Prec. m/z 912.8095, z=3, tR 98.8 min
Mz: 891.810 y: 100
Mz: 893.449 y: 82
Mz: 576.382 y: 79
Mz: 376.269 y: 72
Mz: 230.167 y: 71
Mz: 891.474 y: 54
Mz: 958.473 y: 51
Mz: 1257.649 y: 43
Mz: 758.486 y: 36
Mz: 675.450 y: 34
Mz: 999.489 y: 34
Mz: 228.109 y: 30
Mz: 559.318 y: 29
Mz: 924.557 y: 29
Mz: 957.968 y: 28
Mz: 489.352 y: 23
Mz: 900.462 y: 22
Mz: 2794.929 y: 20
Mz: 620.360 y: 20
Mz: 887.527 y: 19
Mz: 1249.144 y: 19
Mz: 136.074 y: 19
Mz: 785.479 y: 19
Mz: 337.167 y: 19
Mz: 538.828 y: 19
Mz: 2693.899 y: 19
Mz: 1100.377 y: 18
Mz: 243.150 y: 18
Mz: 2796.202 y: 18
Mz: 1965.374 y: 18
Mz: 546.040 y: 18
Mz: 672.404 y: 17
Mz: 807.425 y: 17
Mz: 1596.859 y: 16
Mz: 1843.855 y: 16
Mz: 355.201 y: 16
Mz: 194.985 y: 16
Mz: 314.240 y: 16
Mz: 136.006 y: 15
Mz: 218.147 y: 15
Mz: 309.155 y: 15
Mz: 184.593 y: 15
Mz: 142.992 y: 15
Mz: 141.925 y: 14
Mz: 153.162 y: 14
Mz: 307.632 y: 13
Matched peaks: y1 +K(tmt) at 376.269, y2 +L at 489.352, y3 +S at 576.382, y4 +V at 675.450, b3 +(tmt)-LSE at 559.318, b4 +L at 672.404, b5 +L at 785.479, b12²⁺ at 807.425, b14²⁺ +GD at 893.449, b15²⁺ +E at 957.968, y5-CH4SO at 758.486, y6-CH4SO at 887.527, b6-NH3 at 924.557, precursor-CH4SO³⁺ at 891.474, imm. Y at 136.074, tag ion at 230.167, precursor-CH4SO³⁺ M+1 at 891.810, b15²⁺ M+1 at 958.473
Sequence: (tmt)-LSELLRYYTSASGDEM(ox)VSLK(tmt) [90%]
Mods: a TMT 6/10/11-plex tag on the N-terminus, oxidation on M16 and a TMT 6/10/11-plex tag on K20; Calculated mass: 2735.4457 Da; Error: -14.3 ppm; Intensity explained: 60%; Backbone bonds with an ion: 10 of 19; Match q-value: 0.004; Source protein: Heat shock protein HSP 90-alpha (Hsp90aa1, P07901); Location: 460-479; Protein's organism: Mus musculus; Order taken from the database: L1-E3, R6-S12, G13-D14

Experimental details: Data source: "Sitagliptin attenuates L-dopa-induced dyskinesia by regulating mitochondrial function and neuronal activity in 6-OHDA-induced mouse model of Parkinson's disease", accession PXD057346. Source species: Mus musculus. Recorded for this sample: run type: fraction series; material: striatum; mixed conditions: vehicle + L-dopa and sitagliptin + L-dopa; fraction: fraction 01. The peptides come from proteins digested with trypsin. Spectra were recorded on Orbitrap Exploris 240 using HCD fragmentation.